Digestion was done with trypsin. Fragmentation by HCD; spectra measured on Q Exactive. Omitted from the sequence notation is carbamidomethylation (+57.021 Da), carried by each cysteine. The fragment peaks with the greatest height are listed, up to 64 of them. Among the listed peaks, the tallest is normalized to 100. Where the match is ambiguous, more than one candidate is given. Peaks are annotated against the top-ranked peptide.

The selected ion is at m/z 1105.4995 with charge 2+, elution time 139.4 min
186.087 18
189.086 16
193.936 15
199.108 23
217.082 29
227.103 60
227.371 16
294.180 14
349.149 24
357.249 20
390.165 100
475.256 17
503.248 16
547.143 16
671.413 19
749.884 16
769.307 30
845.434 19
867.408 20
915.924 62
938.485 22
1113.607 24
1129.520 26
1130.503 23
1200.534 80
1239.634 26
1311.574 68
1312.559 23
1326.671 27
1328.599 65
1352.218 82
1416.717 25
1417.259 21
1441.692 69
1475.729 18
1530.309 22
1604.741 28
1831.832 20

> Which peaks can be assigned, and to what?
294.180 y2, 867.408 y7, 1129.520 y9, 1200.534 y10, 1328.599 y11, 1441.692 y12, 1604.741 y13, 915.924 y15²⁺, 217.082 b2, 769.307 b6, 1311.574 y11-NH3, 189.086 a2, 199.108 int. PE-CO, 227.103 int. PE, 390.165 int. EYP, 503.248 int. PEYI

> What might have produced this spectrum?
SEYPEYIQAFDDELESFK (very strong, 99%)

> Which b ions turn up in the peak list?
b2 and b6.

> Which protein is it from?
Hsp90 chaperone protein kinase-targeting subunit (NEMVEDRAFT_v1g208718, A7S970), residues 242 to 259.